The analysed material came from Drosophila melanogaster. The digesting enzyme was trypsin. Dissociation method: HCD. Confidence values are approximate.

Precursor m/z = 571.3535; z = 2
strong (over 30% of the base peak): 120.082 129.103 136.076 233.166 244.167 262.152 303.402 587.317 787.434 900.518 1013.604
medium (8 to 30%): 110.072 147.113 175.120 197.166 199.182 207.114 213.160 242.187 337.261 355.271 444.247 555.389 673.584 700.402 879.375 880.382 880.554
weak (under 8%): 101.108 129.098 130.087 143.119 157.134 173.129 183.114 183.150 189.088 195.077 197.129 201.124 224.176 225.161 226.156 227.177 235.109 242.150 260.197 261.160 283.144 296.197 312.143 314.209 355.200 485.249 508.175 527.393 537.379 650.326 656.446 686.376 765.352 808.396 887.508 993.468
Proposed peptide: KLISLPLDSR [secure, 99%]
Formula: C51H92N14O15
Precursor mass error: +5.1 ppm
Bond coverage: 7 of 9
Species: Drosophila melanogaster
Assignments: 101.108 [a1]; 175.120 [y1]; 224.176 [b2-H2O]; 225.161 [b2-NH3]; 242.187 [b2]; 262.152 [y2]; 296.197 [int. LIS-H2O]; 314.209 [int. LIS]; 337.261 [b3-H2O]; 355.271 [b3]; 527.393 [a5]; 537.379 [b5-H2O]; 555.389 [b5]; 587.317 [y5]; 700.402 [y6]; 787.434 [y7]; 880.554 [b8]; 900.518 [y8]; 1013.604 [y9]